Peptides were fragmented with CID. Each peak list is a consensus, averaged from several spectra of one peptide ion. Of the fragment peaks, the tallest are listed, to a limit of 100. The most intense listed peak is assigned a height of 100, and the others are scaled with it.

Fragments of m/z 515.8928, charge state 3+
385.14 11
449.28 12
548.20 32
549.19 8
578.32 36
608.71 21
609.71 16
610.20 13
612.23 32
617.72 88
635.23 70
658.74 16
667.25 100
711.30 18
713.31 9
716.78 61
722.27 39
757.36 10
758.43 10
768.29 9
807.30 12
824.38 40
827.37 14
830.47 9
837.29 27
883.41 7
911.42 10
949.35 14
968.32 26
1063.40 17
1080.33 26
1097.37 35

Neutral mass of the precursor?
Applying (m/z − 1.00728) × 3 yields 1544.657 Da.

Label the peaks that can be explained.
- y3+ +NHD, 385.14
- y4+ +Y, 548.20
- y5+ +S, 635.23
- y6+ +S, 722.27
- y7+ +D, 837.29
- y8+ +M, 968.32
- y9+ +E, 1097.37
- y9++, 549.19
- y10++ +H, 617.72
- y11++ +V, 667.25
- y12++ +V, 716.78
- b4+, 449.28
- b5+ +E, 578.32
- b7+ +MD, 824.38
- b8+ +S, 911.42
- y9-NH3+, 1080.33
- y10-H2O++, 608.71
- y11-NH3++, 658.74
- a8+, 883.41

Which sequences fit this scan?
1. LVVHEMDSSYNHD (0.99)

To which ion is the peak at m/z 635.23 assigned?
m/z 635.23 is y5+: the last 5 residues (SYNHD), charge 1+.